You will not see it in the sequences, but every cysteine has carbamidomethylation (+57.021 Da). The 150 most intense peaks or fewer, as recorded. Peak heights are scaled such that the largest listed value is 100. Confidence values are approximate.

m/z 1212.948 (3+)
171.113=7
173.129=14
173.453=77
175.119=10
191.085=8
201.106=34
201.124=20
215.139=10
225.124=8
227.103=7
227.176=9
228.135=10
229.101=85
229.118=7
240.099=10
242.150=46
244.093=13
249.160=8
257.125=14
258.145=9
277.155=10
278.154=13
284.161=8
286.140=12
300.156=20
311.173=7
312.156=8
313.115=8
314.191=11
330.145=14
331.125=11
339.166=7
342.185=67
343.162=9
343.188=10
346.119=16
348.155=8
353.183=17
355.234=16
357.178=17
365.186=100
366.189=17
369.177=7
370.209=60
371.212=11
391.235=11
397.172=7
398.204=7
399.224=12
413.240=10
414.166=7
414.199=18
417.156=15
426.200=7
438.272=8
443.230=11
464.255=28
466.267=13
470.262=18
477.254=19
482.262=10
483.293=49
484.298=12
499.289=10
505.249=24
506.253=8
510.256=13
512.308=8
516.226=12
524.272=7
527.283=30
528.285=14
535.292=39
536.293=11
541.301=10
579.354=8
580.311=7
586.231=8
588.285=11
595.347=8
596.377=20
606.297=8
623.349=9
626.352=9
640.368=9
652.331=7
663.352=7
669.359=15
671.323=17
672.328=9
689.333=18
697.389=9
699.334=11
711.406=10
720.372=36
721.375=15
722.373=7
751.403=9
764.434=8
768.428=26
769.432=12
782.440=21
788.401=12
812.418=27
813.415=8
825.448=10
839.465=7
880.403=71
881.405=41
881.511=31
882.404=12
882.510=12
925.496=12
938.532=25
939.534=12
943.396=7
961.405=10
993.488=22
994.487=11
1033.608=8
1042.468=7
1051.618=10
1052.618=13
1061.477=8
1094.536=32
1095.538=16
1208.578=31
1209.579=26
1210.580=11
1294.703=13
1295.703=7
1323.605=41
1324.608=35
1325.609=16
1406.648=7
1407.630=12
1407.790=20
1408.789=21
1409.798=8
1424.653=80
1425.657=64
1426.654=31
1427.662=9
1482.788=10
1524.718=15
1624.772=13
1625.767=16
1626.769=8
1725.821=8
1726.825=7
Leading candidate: LQQLIDAVGIENIPMIYTTVTN(deam)NTICGQAVSMK
Estimated confidence: fairly high, 90%
Close rivals: LQQLIDAVGIENIPMIYTTVTNN(deam)TICGQAVSMK, very low, 5%
Too few site-determining ions to place the modification firmly.
PTMs: deamidation on N22 | Elemental formula: C157H262N40O52S3 | Monoisotopic mass: 3635.8249 Da | Explained intensity: 74% | Bond coverage: 25 of 32 | Neutral mass: 3635.822 Da
Matched peaks (best match): 171.113 is int. AV; 173.129 is int. TV-CO; 201.106 is int. PM-CO; 201.124 is int. TV; 215.139 is int. TI; 225.124 is b2-NH3; 227.176 is int. LI; 228.135 is int. NI; 229.101 is int. PM; 229.118 is int. ID; 242.150 is b2; 244.093 is int. EN; 249.160 is int. IY-CO; 257.125 is int. QQ; 258.145 is int. AVS; 277.155 is int. IY; 278.154 is y2; 286.140 is int. DAV; 300.156 is int. IDA; 313.115 is int. TN(deam)N-H2O; 331.125 is int. TN(deam)N; 339.166 is int. IEN-H2O; 342.185 is int. IPM; 343.162 is int. DAVG; 343.188 is int. IPM+i; 346.119 is int. CGQ; 348.155 is y3-NH3; 353.183 is b3-NH3; 355.234 is int. QLI; 357.178 is int. IEN; 365.186 is y3; 366.189 is y3+i; 370.209 is b3; 371.212 is b3+i; 399.224 is int. IDAV; 413.240 is int. LIDA; 414.199 is int. GIEN; 417.156 is int. CGQA; 464.255 is y4; 466.267 is b4-NH3; 470.262 is int. QLID; 483.293 is b4; 484.298 is b4+i; 505.249 is int. PMIY; 506.253 is int. PMIY+i; 535.292 is y5; 536.293 is y5+i; 579.354 is b5-NH3; 596.377 is b5; 606.297 is int. PMIYT; 663.352 is y6; 711.406 is b6; 720.372 is y7; 721.375 is y7+i; 722.373 is y7+2i; 764.434 is b7-H2O; 782.440 is b7; 880.403 is y8; 881.405 is y8+i; 881.511 is b8; 882.404 is y8+2i; 882.510 is b8+i; 938.532 is b9; 939.534 is b9+i; 993.488 is y9; 994.487 is y9+i; 1033.608 is b10-H2O; 1051.618 is b10; 1052.618 is b10+i; 1094.536 is y10; 1095.538 is y10+i; 1208.578 is y11; 1209.579 is y11+i; 1210.580 is y11+2i; 1294.703 is b12; 1295.703 is b12+i; 1323.605 is y12; 1324.608 is y12+i; 1325.609 is y12+2i; 1406.648 is y13-H2O; 1407.630 is y13-NH3; 1407.790 is b13; 1408.789 is b13+i; 1409.798 is b13+2i; 1424.653 is y13; 1425.657 is y13+i; 1426.654 is y13+2i; 1427.662 is y13+3i; 1624.772 is y15; 1625.767 is y15+i; 1626.769 is y15+2i; 1725.821 is y16; 1726.825 is y16+i

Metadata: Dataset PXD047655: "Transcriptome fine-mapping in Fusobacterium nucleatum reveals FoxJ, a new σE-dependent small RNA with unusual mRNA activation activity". Taxon: Fusobacterium nucleatum subsp. nucleatum ATCC 23726. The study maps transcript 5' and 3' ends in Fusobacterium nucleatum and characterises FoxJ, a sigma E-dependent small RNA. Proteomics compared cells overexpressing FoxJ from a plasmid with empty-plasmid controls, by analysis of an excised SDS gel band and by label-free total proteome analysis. The protease used was trypsin. Setup: Orbitrap Fusion, HCD.